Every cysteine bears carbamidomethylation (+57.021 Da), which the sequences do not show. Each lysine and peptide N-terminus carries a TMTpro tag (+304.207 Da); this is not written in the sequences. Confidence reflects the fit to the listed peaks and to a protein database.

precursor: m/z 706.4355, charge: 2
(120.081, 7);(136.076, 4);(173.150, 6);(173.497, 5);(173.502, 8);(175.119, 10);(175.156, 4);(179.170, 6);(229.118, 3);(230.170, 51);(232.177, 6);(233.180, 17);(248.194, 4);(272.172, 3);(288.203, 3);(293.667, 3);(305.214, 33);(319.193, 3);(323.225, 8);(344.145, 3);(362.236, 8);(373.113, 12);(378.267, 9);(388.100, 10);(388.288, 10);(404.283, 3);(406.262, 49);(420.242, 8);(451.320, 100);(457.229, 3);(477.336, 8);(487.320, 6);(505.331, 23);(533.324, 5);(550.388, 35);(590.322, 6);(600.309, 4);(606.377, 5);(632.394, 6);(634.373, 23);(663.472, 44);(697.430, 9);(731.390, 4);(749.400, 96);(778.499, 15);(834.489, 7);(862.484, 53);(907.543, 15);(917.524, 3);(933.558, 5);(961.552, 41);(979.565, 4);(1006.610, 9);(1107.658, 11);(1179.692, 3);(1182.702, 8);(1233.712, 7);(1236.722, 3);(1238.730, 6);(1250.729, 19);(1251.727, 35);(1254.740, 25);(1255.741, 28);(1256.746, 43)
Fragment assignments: 451.320 = y1 +K; 550.388 = y2 +V; 663.472 = y3 +L; 778.499 = y4 +D; 907.543 = y5 +E; 1006.610 = y6 +V; 406.262 = b1 +T; 505.331 = b2 +V; 634.373 = b3 +E; 749.400 = b4 +D; 862.484 = b5 +L; 961.552 = b6 +V; 487.320 = b2-18; 731.390 = b4-18; 378.267 = a1; 477.336 = a2; 606.377 = a3; 834.489 = a5; 933.558 = a6; 697.430 = p-18^2; 229.118 = VE internal; 344.145 = VED internal; 457.229 = VEDL internal; 305.214 = tag ion
Proposed peptide: TVEDLVK
Certainty: near certain, 99%
PTMs: only the fixed ones; Formula: C51[13C]14H112N10[15N]4O19; Calculated monoisotopic mass: 1410.8579 Da; Precursor mass error: -1.0 ppm; Explained intensity: 59%; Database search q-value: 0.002; Observed mass: 1410.856 Da; Stretches of unproven order: none

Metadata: Sample from Rattus norvegicus. Sample conditions: material: whole brain. enzyme=trypsin. Instrument: Orbitrap Fusion; fragmentation: HCD.